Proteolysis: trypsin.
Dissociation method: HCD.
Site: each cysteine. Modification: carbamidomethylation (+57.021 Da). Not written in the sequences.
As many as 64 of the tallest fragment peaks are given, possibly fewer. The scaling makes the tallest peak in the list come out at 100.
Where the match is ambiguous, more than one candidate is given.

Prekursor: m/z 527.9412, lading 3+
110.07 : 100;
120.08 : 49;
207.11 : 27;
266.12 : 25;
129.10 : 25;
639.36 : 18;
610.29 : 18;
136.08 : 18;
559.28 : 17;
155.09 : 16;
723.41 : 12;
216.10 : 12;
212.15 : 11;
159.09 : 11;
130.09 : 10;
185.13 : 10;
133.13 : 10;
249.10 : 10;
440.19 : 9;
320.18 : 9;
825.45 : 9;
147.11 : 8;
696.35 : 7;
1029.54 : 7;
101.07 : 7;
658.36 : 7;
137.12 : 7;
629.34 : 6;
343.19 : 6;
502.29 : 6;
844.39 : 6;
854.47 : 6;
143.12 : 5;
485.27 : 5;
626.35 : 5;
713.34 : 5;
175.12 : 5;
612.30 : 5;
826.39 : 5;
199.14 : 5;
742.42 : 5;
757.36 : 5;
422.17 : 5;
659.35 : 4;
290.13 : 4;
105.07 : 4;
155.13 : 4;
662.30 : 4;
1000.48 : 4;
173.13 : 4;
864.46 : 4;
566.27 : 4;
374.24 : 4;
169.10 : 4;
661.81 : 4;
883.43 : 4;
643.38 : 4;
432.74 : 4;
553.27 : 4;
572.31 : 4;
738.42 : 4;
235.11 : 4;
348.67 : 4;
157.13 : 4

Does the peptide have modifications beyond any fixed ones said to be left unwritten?
No reportable modification.

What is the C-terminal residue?
Lysine, K.

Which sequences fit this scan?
{"HQSSIGFSVHQNLK": "99%"}

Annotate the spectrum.
101.07 = Q immonium, 110.07 = H immonium, 120.08 = F immonium, 129.10 = y1-H2O, 130.09 = y1-NH3, 147.11 = y1, 207.11 = int FS-CO, 216.10 = int QS, 235.11 = int FS, 249.10 = b2-NH3, 266.12 = b2, 320.18 = y5^2, 374.24 = y3, 422.17 = b4-H2O, 440.19 = b4, 485.27 = y4-NH3, 502.29 = y4, 553.27 = b5, 610.29 = b6, 639.36 = y5, 661.81 = b12^2, 738.42 = y6, 757.36 = b7, 825.45 = y7, 844.39 = b8, 1029.54 = y9

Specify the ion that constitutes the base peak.
The signal at m/z 110.07 corresponds to H immonium, namely the immonium ion of histidine.

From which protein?
Serine-protein kinase ATM (ATM, Q13315), residues 674 to 687.

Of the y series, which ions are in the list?
y1, y3, y4, y5, y6, y7 and y9.